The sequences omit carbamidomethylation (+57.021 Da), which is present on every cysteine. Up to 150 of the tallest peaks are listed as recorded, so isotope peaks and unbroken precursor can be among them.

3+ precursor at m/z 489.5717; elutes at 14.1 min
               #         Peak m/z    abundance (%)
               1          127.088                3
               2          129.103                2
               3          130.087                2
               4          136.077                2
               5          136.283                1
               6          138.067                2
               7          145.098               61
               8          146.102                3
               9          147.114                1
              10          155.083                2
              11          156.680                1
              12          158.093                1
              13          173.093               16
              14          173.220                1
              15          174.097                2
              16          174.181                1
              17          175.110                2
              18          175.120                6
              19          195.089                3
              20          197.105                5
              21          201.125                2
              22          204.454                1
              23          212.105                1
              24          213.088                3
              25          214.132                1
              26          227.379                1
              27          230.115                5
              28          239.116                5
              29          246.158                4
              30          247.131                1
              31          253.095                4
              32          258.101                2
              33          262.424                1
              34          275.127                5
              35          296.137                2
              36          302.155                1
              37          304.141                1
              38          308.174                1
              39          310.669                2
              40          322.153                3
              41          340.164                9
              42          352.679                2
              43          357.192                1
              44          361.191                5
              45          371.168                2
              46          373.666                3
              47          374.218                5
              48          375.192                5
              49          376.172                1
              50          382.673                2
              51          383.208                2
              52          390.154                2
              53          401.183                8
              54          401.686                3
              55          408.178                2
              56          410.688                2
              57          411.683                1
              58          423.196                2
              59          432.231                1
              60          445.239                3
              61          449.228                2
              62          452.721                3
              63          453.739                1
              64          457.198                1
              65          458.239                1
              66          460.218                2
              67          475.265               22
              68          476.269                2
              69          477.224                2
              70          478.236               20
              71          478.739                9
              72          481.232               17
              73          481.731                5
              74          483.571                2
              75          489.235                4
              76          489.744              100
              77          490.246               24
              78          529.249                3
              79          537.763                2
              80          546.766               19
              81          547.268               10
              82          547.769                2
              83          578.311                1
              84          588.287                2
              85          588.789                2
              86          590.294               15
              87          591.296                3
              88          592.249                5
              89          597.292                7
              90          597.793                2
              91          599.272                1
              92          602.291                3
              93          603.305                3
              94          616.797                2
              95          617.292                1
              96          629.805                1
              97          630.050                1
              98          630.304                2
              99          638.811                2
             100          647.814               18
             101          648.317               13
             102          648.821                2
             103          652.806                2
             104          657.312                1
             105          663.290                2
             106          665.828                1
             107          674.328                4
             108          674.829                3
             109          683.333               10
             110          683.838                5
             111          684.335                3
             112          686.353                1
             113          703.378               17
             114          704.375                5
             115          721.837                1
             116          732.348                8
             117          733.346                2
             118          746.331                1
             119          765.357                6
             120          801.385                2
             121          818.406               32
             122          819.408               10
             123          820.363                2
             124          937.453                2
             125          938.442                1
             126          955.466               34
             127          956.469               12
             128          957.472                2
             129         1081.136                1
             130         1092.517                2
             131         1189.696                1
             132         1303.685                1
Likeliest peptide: TATTHHDLDTQAR
Chance of being right: 99%
Other contenders: nothing close
Molecular formula: C59H95N21O23 | Calculated mass: 1465.6910 Da | Cleavages seen: 12 of 12 | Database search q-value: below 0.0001 | From protein: Protein 4.1 homolog isoform X1 (LOC113494423, A0A7E5VJS5) | Position in protein: 2802-2814 | Precursor neutral mass: 1465.693 Da | Order not shown by the fragments: none
Annotated peaks: 145.098 [a2] | 955.466 [y8] | 818.406 [y7] | 475.265 [y4] | 478.236 [y8++] | 546.766 [y9++] | 647.814 [y11++] | 703.378 [y6] | 173.093 [b2] | 590.294 [y5] | 648.317 [y11++ 13C] | 956.469 [y8 13C] | 547.268 [y9++ 13C] | 819.408 [y7 13C] | 683.333 [y12++] | 478.739 [y8++ 13C] | 340.164 [TTH internal] | 597.292 [y10++] | 175.120 [y1] | 230.115 [TQ internal] | 374.218 [y3] | 683.838 [y12++ 13C] | 239.116 [TH internal] | 275.127 [HH internal] | 375.192 [b4] | 253.095 [HD internal] | 246.158 [y2] | 674.328 [y12-H2O++] | 322.153 [TTH-H2O internal] | 591.296 [y5 13C] | 684.335 [y12++ 13C2] | 146.102 [a2 13C] | 674.829 [y12-H2O++ 13C] | 373.666 [b7-H2O++] | 638.811 [y11-H2O++] | 476.269 [y4 13C] | 957.472 [y8 13C2] | 648.821 [y11++ 13C2] | 477.224 [TTHH internal] | 937.453 [y8-H2O] | 597.793 [y10++ 13C] | 483.571 [precursor-H2O+++] | 537.763 [y9-H2O++] | 1092.517 [y9] | 588.287 [y10-H2O++] | 390.154 [HHD internal] | 382.673 [b7++] | 547.769 [y9++ 13C2] | 155.083 [b2-H2O] | 588.789 [y10-H2O++ 13C] | 174.097 [b2 13C] | 801.385 [y7-NH3] | 357.192 [y3-NH3] | 212.105 [TQ-H2O internal] | 686.353 [y6-NH3] | 458.239 [y4-NH3] | 247.131 [HH-CO internal] | 158.093 [y1-NH3] | 746.331 [b7-H2O] | 938.442 [y8-NH3]

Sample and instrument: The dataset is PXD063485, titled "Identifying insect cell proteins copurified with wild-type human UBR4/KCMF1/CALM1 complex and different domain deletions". The sample was prepared from Trichoplusia ni. Recorded for this sample: strain: High Five cells; material: purified recombinant human UBR4/KCMF1/CALM1 complex with copurified insect proteins; extract: HisTrap affinity and size-exclusion purification. Proteins were subjected to digestion with trypsin. Fragmentation: HCD; instrument: Orbitrap Exploris 480.